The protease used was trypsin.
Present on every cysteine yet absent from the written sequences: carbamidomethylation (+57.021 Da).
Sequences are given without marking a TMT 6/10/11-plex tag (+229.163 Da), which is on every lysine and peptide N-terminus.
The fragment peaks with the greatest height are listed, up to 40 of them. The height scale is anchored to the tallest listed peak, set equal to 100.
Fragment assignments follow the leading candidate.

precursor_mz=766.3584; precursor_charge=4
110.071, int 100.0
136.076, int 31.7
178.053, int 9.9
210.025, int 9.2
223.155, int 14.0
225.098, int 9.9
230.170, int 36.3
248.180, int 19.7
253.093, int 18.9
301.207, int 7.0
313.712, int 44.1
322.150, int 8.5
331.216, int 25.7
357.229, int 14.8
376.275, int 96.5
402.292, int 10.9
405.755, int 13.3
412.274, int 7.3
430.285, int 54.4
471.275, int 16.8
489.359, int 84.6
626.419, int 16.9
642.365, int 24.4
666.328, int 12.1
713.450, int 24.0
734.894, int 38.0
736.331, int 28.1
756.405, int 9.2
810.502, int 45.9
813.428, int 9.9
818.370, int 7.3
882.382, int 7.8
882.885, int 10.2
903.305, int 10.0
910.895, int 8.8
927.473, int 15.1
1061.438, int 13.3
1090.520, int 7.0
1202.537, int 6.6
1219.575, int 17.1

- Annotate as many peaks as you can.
  376.28 y1; 489.36 y2; 626.42 y3; 313.71 y3++; 713.45 y4; 357.23 y4++; 810.50 y5; 405.76 y5++; 471.28 y6++; 331.22 b1; 430.29 b2; 642.37 b4; 756.41 b5; 813.43 b6; 927.47 b7; 1219.58 b9; 736.33 b11++; 882.38 b13++; 910.90 b14++; 1061.44 b17++; 412.27 b2-H2O; 402.29 a2; 225.10 int. SH; 253.09 int. HD; 322.15 int. PSH; 110.07 immonium H; 136.08 immonium Y; 230.17 whole tag; 882.89 b13++ 13C

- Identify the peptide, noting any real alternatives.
  * TVPDNGNYEHDYEGADDMPSHIK (0.99)

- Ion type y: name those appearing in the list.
  y1, y2, y3, y4, y5 and y6.